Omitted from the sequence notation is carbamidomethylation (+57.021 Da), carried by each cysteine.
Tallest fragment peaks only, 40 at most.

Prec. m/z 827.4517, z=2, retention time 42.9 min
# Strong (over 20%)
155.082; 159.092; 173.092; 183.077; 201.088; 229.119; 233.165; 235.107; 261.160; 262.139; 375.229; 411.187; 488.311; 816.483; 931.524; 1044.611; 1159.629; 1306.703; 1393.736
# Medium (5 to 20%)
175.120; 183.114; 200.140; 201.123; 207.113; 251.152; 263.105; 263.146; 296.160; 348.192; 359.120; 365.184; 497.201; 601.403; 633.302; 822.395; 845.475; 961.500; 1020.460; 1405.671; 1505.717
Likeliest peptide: IFSFDLDNTLILSR (near certain, 99%)
Formula: C76H120N18O23 | Error: +6.9 ppm | Neutral mass: 1652.889 Da
Peaks accounted for:
mz,ion
175.120,y1
233.165,a2
261.160,b2
348.192,b3
375.229,y3
488.311,y4
497.201,int FSFD
601.403,y5
816.483,y7
931.524,y8
1044.611,y9
1159.629,y10
1306.703,y11
1393.736,y12

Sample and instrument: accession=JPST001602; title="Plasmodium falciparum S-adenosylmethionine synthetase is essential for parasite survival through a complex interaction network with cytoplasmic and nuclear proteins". The sample: organism: Plasmodium falciparum; strain: NF54; extract: streptavidin pull-down of biotinylated proteins; method: nanoLC-MS/MS Orbitrap Exploris 480 DDA positive mode. Digestion enzyme: trypsin. Fragmentation | HCD.